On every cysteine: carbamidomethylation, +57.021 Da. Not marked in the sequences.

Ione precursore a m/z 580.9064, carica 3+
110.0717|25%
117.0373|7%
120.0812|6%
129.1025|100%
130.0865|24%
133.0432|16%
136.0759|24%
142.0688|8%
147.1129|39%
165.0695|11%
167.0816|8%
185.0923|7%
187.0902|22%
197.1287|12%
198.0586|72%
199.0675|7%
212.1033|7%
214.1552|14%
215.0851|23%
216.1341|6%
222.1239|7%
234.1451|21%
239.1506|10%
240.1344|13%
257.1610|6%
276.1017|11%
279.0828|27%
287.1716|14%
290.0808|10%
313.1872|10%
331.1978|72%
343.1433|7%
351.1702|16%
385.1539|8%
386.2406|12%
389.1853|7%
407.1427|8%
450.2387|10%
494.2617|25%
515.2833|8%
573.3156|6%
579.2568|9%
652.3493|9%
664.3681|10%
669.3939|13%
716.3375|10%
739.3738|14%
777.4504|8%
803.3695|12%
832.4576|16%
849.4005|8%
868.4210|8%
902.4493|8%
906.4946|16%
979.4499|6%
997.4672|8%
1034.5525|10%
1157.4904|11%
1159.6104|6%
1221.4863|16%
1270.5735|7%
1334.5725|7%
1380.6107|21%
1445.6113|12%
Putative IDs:
#1 MM[Oxidation]QLCEESHEVGM[Oxidation]K: uncertain, 60%
#2 M[Oxidation]MQLCEESHEVGM[Oxidation]K: outside chance, 35%
Protein's organism: Spodoptera frugiperda
Precursor neutral mass: 1739.697 Da
Fragment annotation, taking the likeliest candidate: 110.0717 is immonium H | 129.1025 is y1-H2O | 130.0865 is y1-NH3 | 133.0432 is immonium C(cam) | 147.1129 is y1 | 215.0851 is b2-CH4SO | 279.0828 is b2 | 287.1716 is y3-CH4SO | 343.1433 is b3-CH4SO | 351.1702 is y3 | 386.2406 is y4-CH4SO | 389.1853 is internal M[Oxidation]QL | 407.1427 is b3 | 450.2387 is y4 | 515.2833 is y5-CH4SO | 716.3375 is y6 | 739.3738 is y7-CH4SO | 803.3695 is y7 | 868.4210 is y8-CH4SO | 1157.4904 is y10-CH4SO | 1221.4863 is y10 | 1270.5735 is y11-CH4SO | 1334.5725 is y11 | 1445.6113 is y12-NH3

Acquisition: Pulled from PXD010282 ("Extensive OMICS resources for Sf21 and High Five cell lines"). Species listed for the study: Spodoptera frugiperda and Trichoplusia ni. Recorded for this sample: strain: Sf21; material: cells; extract: tryptic peptides, high pH reversed-phase prefractionated; method: MaxQuant Andromeda peak list, HCD FTMS. The peptides result from digestion with trypsin. The software merged each recognised isotope cluster into one peak at charge 1.